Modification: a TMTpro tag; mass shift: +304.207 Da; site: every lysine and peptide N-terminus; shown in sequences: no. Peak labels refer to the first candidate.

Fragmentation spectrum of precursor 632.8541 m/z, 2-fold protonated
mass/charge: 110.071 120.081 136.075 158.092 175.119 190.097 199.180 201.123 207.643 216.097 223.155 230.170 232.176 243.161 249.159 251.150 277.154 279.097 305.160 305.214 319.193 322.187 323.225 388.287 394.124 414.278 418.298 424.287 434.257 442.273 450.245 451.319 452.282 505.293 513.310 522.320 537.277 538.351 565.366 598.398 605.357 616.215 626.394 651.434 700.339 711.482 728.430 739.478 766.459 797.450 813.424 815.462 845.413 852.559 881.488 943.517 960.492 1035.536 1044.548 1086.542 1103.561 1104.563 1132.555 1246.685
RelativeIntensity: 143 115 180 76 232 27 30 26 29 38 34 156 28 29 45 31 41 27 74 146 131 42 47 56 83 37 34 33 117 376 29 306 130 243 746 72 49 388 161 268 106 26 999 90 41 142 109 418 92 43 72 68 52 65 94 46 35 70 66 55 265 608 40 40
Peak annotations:
y1 175.119
y2 322.187
y3 450.245
y4 537.277
y5 700.339
y6 813.424
b1 452.282
b2 565.366
b3 728.430
b4 815.462
b5 943.517
y1-NH3 158.092
y2-NH3 305.160
b4-H2O 797.450
a1 424.287
imm F 120.081
imm Y 136.075
whole tag 305.214
Proposed peptide: FLYSQFR
ID confidence: almost certain
Could also be: none close
Modified residues: only the fixed ones | Share of listed intensity explained: 19% | Source protein: Phospholipid-transporting ATPase IA (Atp8a1, P70704) | Location: 68-74 | Observed mass: 1263.694 Da | Stretches of unproven order: none

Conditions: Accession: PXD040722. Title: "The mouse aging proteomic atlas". Organism: Mus musculus. The sample: strain: C57BL/6J; genotype: wild type; mixed in run: ages 6, 15, 24 and 30 months. The enzyme used for digestion was trypsin. MS used: Orbitrap Fusion Lumos.